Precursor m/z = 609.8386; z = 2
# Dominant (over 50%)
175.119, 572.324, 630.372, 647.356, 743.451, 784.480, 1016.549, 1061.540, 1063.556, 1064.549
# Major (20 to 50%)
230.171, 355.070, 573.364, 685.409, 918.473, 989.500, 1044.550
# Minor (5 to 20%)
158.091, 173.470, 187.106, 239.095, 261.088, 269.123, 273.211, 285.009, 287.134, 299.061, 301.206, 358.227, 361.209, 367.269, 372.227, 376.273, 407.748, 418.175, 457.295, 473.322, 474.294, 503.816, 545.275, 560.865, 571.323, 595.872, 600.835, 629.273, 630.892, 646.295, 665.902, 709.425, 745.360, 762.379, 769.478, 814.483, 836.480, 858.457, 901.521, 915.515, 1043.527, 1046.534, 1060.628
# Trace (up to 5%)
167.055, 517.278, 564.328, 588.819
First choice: [TMT6plex]-AGVDLVMER, 99%
Molecular formula: C49[13C]4H92N13[15N]O16S
Mass error: -1.2 ppm
Backbone bonds with an ion: 8 of 8
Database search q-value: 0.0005
Source protein: DnaJ-like protein (CHLRE_17g701500v5, A0A2K3CNY6)
Taxon: Chlamydomonas reinhardtii
Residues whose order the peaks leave open: none
Matched peaks: y1-17 at 158.091, y1 at 175.119, whole tag at 230.171, a1 at 273.211, y2-17 at 287.134, b1 at 301.206, b2 at 358.227, y3-17 at 418.175, b3 at 457.295, b4 at 572.324, precursor-18^2+ at 600.835, y5 at 647.356, b5 at 685.409, y6-17 at 745.360, y6 at 762.379, b6 at 784.480, b7 at 915.515, y8 at 918.473, b8 at 1044.550

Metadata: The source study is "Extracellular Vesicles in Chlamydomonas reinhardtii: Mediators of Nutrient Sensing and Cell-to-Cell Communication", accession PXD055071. The specimen is from Chlamydomonas reinhardtii. For digestion, trypsin was used. MS/MS on Orbitrap Fusion, fragmentation by HCD.